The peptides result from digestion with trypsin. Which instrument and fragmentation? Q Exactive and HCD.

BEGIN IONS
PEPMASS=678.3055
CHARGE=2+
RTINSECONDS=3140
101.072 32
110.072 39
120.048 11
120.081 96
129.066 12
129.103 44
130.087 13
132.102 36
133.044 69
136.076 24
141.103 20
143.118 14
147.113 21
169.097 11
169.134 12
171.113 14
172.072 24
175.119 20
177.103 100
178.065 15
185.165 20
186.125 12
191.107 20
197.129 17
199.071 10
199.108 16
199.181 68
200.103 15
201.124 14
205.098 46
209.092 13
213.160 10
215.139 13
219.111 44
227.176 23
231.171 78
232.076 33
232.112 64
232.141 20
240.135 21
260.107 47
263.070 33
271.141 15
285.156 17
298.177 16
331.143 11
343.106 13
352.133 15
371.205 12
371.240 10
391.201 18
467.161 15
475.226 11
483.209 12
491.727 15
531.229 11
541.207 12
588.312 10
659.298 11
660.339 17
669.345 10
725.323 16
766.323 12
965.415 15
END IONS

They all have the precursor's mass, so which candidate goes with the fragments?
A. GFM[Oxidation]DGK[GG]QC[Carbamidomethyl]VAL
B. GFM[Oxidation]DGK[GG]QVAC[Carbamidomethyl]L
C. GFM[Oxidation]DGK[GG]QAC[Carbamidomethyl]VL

Candidate C. Matches (b and y ions) = 5 for A, 5 for B and 9 for C.

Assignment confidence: 99%
Peaks accounted for: 177.103 a2, 120.081 imm(F), 231.171 y2, 133.044 imm(C(cam)), 205.098 b2, 132.102 y1, 101.072 imm(Q), 391.201 y3, 352.133 b3, 467.161 b4, 965.415 b8, 483.209 b8(2+), 766.323 b6, 331.143 internal-AC[Carbamidomethyl]V, 213.160 y2-18